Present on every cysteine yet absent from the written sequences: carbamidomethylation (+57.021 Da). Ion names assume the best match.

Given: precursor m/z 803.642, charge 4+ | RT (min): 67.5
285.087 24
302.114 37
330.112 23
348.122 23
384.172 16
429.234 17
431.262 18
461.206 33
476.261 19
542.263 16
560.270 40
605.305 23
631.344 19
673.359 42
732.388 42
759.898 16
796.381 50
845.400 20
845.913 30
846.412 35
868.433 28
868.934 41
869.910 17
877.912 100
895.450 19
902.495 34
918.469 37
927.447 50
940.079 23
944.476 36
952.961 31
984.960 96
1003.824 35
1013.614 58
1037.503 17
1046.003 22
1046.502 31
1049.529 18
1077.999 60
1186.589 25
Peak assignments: 431.262 [y4], 631.344 [y6 +AE], 732.388 [y7 +T], 902.495 [y9 +GI], 1049.529 [y10 +M[+15.9949]], 1186.589 [y11 +H], 796.381 [y14^2 +NQY], 877.912 [y15^2 +Y], 927.447 [y16^2 +V], 984.960 [y17^2 +D], 1077.999 [y18^2 +W], 429.234 [b4], 560.270 [b5 +M], 673.359 [b6 +I], 944.476 [b9 +VDG], 845.913 [y15-CH4SO^2], 895.450 [y16-CH4SO^2], 952.961 [y17-CH4SO^2], 1046.003 [y18-CH4SO^2], 542.263 [b5-H2O], 302.114 [WD internal], 330.112 [DTM-H2O internal], 348.122 [DTM internal], 461.206 [DTMI internal], 846.412 [y15-CH4SO^2 13C], 1046.502 [y18-CH4SO^2 13C]
Proposed peptide: LVDTMIVDGLWDVYNQYHM[+15.9949]GITAENVAK, probability 50% / LVDTMLVDGLWDVYNQYHM[+15.9949]GITAENVAK, probability 50%

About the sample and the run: Species of origin: Cupriavidus necator H16. Sample conditions: strain: H16 (DSM 428); genome: GCA_000009285.2; material: whole cells; setting: chemostat steady state; medium: minimal medium, ammonium limitation (fructose carbon source); dilution rate: 0.25 per hour. The enzyme used for digestion was trypsin. Data were collected with HCD fragmentation on Q Exactive HF.